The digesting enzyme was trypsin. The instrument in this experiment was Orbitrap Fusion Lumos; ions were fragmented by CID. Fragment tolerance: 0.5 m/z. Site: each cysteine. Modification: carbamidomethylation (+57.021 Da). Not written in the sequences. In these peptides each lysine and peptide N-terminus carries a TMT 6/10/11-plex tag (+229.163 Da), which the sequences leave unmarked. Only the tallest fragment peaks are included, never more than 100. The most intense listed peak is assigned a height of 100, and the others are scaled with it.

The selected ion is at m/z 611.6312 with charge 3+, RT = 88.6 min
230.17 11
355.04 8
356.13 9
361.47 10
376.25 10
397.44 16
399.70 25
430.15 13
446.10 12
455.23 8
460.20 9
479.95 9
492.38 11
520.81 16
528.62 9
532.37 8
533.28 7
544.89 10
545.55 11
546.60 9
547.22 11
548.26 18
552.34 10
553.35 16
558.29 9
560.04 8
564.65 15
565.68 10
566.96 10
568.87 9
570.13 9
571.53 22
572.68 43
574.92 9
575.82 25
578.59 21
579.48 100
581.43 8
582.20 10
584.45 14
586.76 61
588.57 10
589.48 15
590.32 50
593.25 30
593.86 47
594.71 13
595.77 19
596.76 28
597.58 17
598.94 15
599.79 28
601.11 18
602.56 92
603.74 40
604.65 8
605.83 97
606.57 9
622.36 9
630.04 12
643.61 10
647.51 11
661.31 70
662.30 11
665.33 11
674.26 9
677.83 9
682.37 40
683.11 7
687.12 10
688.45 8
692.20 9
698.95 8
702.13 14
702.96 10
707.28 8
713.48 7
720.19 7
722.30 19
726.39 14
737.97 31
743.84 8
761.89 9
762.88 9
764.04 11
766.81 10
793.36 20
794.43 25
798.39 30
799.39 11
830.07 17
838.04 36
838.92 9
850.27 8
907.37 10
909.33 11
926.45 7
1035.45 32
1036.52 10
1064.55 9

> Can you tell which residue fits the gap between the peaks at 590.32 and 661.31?
The step is 70.99; alanine (A) has residue mass 71.04 and matches it.

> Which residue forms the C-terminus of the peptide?
Arginine, written R.

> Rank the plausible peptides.
  ACFGGAGGQHACAIAR, high

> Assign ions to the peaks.
590.32 y5, 661.31 y6, 798.39 y7, 926.45 y8, 492.38 y9++, 520.81 y10++, 766.81 y15++, 665.33 b4, 722.30 b5, 793.36 b6, 850.27 b7, 907.37 b8, 1035.45 b9, 586.76 b10++, 622.36 b11++, 737.97 b13++, 794.43 b14++, 830.07 b15++, 605.83 precursor-H2O+++, 662.30 y6 iso1, 799.39 y7 iso1, 1036.52 b9 iso1

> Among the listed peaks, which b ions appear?
b4, b5, b6, b7, b8, b9, b10, b11, b13, b14 and b15.

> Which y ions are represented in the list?
y5, y6, y7, y8, y9, y10 and y15.

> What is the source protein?
5-oxoprolinase (Oplah, P97608), residues 486 to 501.